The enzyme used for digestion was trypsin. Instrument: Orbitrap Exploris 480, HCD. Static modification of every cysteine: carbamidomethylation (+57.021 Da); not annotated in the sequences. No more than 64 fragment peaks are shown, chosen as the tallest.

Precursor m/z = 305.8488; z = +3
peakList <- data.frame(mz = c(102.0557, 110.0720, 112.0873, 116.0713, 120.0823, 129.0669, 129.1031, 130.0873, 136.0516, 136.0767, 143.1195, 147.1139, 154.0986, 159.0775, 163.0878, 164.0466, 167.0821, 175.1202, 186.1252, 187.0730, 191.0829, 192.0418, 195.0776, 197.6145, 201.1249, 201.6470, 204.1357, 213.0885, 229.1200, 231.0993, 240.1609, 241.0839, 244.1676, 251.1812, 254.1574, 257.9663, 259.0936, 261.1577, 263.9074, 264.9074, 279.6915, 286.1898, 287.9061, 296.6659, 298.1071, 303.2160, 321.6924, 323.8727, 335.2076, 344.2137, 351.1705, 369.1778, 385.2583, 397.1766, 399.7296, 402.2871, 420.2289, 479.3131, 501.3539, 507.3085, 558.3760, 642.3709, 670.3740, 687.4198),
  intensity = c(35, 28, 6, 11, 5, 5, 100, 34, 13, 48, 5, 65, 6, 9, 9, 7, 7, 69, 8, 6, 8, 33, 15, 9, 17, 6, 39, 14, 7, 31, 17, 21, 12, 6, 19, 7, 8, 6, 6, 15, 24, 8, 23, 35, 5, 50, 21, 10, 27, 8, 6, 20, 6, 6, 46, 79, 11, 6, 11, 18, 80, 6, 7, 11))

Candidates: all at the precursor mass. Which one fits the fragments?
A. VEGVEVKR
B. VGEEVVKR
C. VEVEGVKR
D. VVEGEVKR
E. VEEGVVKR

Pick E, VEEGVVKR. Count of matched b and y ions: 7 for A, 6 for B, 7 for C, 4 for D and 11 for E.

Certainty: 99%
Labelled peaks:
175.1202 → y(1)
303.2160 → y(2)
402.2871 → y(3)
201.6470 → y(3)++
501.3539 → y(4)
251.1812 → y(4)++
558.3760 → y(5)
279.6915 → y(5)++
687.4198 → y(6)
344.2137 → y(6)++
229.1200 → b(2)
286.1898 → y(2)-NH3
385.2583 → y(3)-NH3
335.2076 → y(6)-H2O++
399.7296 → y(7)-H2O++
397.1766 → b(4)-H2O
201.1249 → a(2)
102.0557 → E immonium
112.0873 → R-NH3 immonium